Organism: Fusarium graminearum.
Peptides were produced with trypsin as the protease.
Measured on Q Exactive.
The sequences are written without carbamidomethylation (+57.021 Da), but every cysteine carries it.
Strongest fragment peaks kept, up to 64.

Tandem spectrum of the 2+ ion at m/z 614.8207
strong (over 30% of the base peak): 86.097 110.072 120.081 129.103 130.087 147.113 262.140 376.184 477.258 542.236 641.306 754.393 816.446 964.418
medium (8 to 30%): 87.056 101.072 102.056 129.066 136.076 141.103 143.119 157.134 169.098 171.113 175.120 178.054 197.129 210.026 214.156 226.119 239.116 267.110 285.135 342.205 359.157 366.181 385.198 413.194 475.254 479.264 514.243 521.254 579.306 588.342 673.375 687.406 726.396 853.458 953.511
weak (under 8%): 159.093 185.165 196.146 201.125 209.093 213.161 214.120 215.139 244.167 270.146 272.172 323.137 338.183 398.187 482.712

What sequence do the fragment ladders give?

At charge 2+, a precursor m/z of 614.8207 gives a neutral mass of 1227.627 Da.

In the y series, reading runs from the C-terminus and begins at water plus a proton (19.018):
y1 147.113: +128.095 = K
y2 262.140: +115.027 = D
y3 376.184: +114.044 = N
y4 475.254: +99.070 = V
y5 588.342: +113.088 = L/I
y6 687.406: +99.064 = V
y7 816.446: +129.040 = E
y8 953.511: +137.065 = H
Step from the final y ion to the whole peptide (MH+): 275.12 = possibly F + Q, or K + M(+15.99)

Reading from the N-terminal end, the b series starts at a proton (1.007):
b? 129.066: +128.059 = possibly Q, or A + G
b? 413.194: +284.128 = possibly F + H
b? 542.236: +129.042 = E
b? 641.306: +99.070 = V
b? 754.393: +113.087 = L/I
b? 853.458: +99.065 = V
From the last b ion up to MH+ less water: 357.17 = a stretch of undetermined residues

The complement of y 953.511 lies 147.06 from b 129.066: F

That gives [gap 128.059]FHEVLVNDK; these steps do not settle the rest. Read L as L or I.

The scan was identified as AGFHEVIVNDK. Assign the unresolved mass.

Gap 128.059 -> AG (128.059)
The whole peptide comes to 1227.625 Da, against 1227.627 measured.

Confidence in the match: very high
Peak annotations:
- immonium H, 110.072
- y1-H2O, 129.103
- y8^2+, 477.258
- y1, 147.113
- b6, 641.306
- immonium L/I, 86.097
- b5, 542.236
- immonium F, 120.081
- b7, 754.393
- y3, 376.184
- y7, 816.446
- y2, 262.140
- y1-NH3, 130.087
- y4, 475.254
- a4, 385.198
- y6, 687.406
- b4, 413.194
- y5, 588.342
- y3-NH3, 359.157
- internal-HE, 267.110
- a5, 514.243
- internal-FH, 285.135
- immonium N, 87.056
- b8, 853.458
- b2, 129.066
- internal-HEVI, 479.264
- internal-HEV, 366.181
- internal-EVI, 342.205
- y8, 953.511
- a2, 101.072
- y10^2+, 579.306
- internal-HE-CO, 239.116
- immonium E, 102.056
- a7, 726.396
- internal-VI, 213.161
- internal-VN, 214.120
- internal-VI-CO, 185.165